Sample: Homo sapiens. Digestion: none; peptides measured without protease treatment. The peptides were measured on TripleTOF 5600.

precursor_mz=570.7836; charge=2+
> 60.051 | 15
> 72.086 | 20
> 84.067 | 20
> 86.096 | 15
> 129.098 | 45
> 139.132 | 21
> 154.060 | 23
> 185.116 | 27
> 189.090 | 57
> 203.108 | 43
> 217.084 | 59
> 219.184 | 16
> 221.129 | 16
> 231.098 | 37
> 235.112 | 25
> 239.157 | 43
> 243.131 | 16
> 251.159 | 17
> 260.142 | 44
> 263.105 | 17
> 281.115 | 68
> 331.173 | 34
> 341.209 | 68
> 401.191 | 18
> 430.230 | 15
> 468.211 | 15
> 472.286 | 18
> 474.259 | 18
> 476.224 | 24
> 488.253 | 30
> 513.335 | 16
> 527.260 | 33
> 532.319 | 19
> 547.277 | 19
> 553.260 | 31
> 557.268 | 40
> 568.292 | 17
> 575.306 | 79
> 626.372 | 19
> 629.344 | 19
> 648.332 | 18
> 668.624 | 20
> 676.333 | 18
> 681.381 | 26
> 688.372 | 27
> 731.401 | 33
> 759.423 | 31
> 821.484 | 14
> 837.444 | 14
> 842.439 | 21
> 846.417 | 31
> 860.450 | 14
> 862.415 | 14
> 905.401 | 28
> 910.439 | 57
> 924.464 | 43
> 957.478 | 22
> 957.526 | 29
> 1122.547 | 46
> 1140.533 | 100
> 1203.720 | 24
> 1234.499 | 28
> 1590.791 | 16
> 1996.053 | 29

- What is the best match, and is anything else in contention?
  SEMKVLATDF (0.99)

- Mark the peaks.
  y2	281.115
y9++	527.260
b2	217.084
b4	476.224
b6	688.372
b7	759.423
b8	860.450
b9++	488.253
y2-H2O	263.105
b5-H2O	557.268
b8-H2O	842.439
b9-H2O	957.478
a2	189.090
imm(L/I)	86.096

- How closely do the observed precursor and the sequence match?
  m/z (calc) = 570.7839; error = -0.5 ppm.

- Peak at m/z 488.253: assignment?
  Ion: b9++. m/z: 488.253. Corresponds to the first 9 residues (SEMKVLATD), charge 2+.